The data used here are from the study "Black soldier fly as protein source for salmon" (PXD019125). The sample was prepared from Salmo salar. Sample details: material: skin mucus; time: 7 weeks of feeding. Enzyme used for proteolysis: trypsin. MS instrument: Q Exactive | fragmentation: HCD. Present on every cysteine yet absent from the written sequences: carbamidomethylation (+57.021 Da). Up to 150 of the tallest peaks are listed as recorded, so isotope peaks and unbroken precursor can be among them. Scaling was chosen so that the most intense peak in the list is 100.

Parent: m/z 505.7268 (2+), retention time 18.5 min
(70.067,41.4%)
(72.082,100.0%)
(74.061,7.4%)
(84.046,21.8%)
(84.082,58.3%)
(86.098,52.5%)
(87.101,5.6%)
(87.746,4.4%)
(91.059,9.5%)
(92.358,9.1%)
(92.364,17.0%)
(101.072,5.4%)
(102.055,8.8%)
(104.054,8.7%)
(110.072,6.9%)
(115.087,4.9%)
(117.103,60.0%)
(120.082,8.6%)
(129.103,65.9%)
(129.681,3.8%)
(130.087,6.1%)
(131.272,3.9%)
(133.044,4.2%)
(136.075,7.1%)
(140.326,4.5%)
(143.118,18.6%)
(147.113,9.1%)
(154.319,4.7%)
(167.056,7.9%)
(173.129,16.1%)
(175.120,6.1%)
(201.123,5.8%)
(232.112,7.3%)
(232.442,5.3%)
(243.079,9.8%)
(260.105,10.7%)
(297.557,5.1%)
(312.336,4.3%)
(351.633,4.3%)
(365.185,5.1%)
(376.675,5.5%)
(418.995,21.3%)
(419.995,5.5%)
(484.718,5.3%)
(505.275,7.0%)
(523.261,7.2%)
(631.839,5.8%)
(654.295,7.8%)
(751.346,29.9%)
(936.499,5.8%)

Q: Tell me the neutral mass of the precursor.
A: It comes to 1009.439 Da, via (m/z − 1.00728) × 2.

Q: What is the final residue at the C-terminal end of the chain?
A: That is lysine (K).

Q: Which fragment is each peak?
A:
m/z 147.113: y1 +K
m/z 365.185: y3 +SM
m/z 523.261: y5 +TG
m/z 654.295: y6 +M
m/z 751.346: y7 +P
m/z 260.105: b2 +VC
m/z 129.103: y1-18
m/z 130.087: y1-17
m/z 232.112: a2
m/z 70.067: imm(P)
m/z 72.082: imm(V)
m/z 74.061: imm(T)
m/z 84.082: imm(K-17)
m/z 104.054: imm(M)
m/z 133.044: imm(C(cam))

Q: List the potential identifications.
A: VCPMTGSMK (confidence 99%)